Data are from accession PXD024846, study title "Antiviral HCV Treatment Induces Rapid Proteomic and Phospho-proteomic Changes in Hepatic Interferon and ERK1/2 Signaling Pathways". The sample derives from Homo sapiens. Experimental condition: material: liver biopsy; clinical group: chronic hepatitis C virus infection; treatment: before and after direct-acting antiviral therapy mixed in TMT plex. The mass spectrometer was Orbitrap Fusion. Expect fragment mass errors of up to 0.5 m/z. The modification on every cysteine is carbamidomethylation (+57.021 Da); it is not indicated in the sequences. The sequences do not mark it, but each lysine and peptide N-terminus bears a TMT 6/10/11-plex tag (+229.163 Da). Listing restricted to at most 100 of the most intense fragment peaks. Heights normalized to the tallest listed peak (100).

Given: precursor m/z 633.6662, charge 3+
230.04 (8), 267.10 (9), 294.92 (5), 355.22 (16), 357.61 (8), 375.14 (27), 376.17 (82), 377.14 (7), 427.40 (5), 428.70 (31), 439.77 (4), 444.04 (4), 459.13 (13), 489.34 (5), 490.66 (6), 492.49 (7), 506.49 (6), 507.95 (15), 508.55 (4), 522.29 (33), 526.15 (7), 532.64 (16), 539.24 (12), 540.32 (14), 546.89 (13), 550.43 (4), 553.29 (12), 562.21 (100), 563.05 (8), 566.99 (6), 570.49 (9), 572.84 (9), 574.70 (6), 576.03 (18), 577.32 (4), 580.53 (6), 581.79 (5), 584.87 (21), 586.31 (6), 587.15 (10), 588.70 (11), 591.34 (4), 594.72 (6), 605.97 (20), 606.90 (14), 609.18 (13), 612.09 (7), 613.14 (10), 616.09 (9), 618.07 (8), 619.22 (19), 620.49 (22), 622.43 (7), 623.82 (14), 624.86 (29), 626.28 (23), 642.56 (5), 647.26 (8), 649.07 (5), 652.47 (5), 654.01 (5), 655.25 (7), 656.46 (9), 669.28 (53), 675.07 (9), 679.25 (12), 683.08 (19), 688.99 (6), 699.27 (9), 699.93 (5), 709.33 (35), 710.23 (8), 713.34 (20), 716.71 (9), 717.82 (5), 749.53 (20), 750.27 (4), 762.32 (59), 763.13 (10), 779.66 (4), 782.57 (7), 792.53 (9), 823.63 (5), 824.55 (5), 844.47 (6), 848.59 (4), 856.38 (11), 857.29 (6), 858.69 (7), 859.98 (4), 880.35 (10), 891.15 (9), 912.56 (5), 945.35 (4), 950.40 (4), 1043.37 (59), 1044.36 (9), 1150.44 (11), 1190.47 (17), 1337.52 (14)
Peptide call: DVLVS[Phospho]GYFFWK
Match probability: 99%
Modifications: phosphorylation on S5 | Formula: C85[13C]8H134N15[15N]2O23P | Monoisotopic mass: 1897.9785 Da | Intensity explained: 50% | Protein match: Sulfotransferase 2A1 (SULT2A1, Q06520) | Protein positions: 125-135 | Taxon: Homo sapiens | Order not shown by the fragments: D1-V2, L3-V4, S5-G6
Peak annotations:
- y1, 376.17
- y2, 562.21
- y3, 709.33
- y3++, 355.22
- y4, 856.38
- y4++, 428.70
- y7++, 622.43
- b2, 444.04
- b4, 656.46
- b6, 880.35
- b7, 1043.37
- b7++, 522.29
- b8, 1190.47
- b9, 1337.52
- b9++, 669.28
- b10++, 762.32
- y9-H3PO4++, 679.25
- b7-H3PO4, 945.35
- b8-H3PO4++, 546.89
- b9-H3PO4++, 620.49
- b10-H3PO4++, 713.34
- b3-H2O or y6++, 539.24
- y1 13C, 377.14
- y2 13C, 563.05
- y3 13C, 710.23
- y4 13C, 857.29
- b7 13C, 1044.36